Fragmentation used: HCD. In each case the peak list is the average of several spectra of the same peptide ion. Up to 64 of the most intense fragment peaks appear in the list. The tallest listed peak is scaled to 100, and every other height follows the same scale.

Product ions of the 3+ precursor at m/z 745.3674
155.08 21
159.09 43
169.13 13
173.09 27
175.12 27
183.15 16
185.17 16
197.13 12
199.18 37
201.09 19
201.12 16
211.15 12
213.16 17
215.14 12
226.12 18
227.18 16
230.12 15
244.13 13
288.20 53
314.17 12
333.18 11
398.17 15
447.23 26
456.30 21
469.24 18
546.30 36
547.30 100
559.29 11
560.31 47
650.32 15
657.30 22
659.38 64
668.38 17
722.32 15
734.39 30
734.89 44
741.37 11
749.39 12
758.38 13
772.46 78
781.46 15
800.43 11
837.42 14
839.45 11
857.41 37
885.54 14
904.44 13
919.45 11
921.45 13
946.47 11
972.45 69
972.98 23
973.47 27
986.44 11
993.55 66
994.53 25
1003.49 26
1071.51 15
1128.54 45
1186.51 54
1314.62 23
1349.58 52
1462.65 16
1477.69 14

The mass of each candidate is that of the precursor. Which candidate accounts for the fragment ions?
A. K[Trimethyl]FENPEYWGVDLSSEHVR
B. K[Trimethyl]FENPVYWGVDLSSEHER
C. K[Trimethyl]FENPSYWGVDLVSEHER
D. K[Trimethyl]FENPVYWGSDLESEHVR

Answer: B (K[Trimethyl]FENPVYWGVDLSSEHER). Number of matched b and y ions: 3 for A, 9 for B, 3 for C and 7 for D.

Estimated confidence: confident
Peak annotations:
  159.09 imm. W
  175.12 y1+
  657.30 y5+
  837.42 y14++
  857.41 y7+
  972.45 y8+
  1071.51 y9+
  1128.54 y10+
  1314.62 y11+
  1477.69 y12+
Further peaks fit a co-eluting peptide: AEYTPHVDTGDYIIVLNADK [z=3] - b2+ 201.09, y3+ 333.18, y4+ 447.23, y5+ 560.31, y6+ 659.38, y7+ 772.46, y8+ 885.54, b11+ 1186.51, b12+ 1349.58, b13+ 1462.65